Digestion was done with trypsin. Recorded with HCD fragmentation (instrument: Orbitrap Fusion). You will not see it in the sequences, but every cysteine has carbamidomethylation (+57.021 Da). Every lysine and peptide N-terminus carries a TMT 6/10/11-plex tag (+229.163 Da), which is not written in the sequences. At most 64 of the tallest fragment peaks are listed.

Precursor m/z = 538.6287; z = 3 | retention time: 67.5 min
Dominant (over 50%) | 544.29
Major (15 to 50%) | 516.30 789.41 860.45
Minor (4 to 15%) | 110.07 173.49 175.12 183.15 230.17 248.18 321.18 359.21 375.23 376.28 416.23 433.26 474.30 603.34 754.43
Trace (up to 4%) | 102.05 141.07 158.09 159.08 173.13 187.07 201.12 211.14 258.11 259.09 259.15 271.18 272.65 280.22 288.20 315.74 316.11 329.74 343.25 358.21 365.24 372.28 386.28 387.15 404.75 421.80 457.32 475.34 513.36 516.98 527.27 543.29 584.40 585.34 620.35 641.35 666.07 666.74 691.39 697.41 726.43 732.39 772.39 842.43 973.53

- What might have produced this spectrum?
  EGQPLAGEEVSIR (confident, 99%)

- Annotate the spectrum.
  imm. E	102.05
y1-NH3	158.09
int GE-CO	159.08
int SI-CO	173.13
y1	175.12
int PL-CO	183.15
int GE	187.07
int SI	201.12
int PL	211.14
cleaved tag	230.17
int AGE	258.11
int EE	259.09
y2-NH3	271.18
y2	288.20
int GEE	316.11
y3-NH3	358.21
b1	359.21
y3	375.23
int AGEE	387.15
b2	416.23
y4	474.30
a3	516.30
b3-NH3	527.27
b3	544.29
y5-H2O	585.34
y5	603.34
b4	641.35
a5	726.43
y6	732.39
b5	754.43
y7-NH3	772.39
y7	789.41
y8-H2O	842.43
y8	860.45
y9	973.53

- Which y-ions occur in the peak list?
  y1, y2, y3, y4, y5, y6, y7, y8 and y9.